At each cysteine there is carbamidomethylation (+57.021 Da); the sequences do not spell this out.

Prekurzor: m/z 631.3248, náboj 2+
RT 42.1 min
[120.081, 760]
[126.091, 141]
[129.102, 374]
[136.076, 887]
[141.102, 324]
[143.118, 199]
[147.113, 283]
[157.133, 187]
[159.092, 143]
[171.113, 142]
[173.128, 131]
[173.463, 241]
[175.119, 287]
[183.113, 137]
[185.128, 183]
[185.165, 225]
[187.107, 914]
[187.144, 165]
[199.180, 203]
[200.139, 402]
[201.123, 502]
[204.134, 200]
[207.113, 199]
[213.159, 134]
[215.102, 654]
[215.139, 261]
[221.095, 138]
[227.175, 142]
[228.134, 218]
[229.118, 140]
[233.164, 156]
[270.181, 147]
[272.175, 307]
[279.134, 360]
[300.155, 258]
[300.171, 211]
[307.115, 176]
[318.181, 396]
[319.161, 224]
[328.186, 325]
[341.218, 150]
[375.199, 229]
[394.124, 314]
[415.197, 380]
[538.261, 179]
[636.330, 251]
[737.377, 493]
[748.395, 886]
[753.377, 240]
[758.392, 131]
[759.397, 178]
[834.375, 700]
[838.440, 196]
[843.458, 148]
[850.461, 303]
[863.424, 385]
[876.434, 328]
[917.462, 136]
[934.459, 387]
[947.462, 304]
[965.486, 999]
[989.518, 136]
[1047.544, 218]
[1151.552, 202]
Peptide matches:
1) DVLADPIYNNK (50%)
2) DVLADPLYNNK (50%)
Observed mass: 1260.635 Da
Matched peaks (top candidate): 129.102: y1-18, 136.076: imm Y, 147.113: y1, 187.107: a2, 215.102: b2, 300.155: int LAD, 328.186: b3, 375.199: y3, 538.261: y4, 748.395: y6, 863.424: y7, 934.459: y8, 1047.544: y9

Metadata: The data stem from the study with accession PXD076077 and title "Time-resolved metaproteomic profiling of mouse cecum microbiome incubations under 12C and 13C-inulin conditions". Mouse cecal microbial communities were incubated anaerobically in diluted medium with inulin, either unlabeled or uniformly 13C-labeled, to trace substrate assimilation into proteins by proteomic stable isotope probing. Samples were taken over a 24-hour time course (0–24 h) with biological replicates and analysed by label-free metaproteomics. The proteins had been digested by trypsin. Fragment spectra were generated by HCD and measured on Orbitrap Fusion.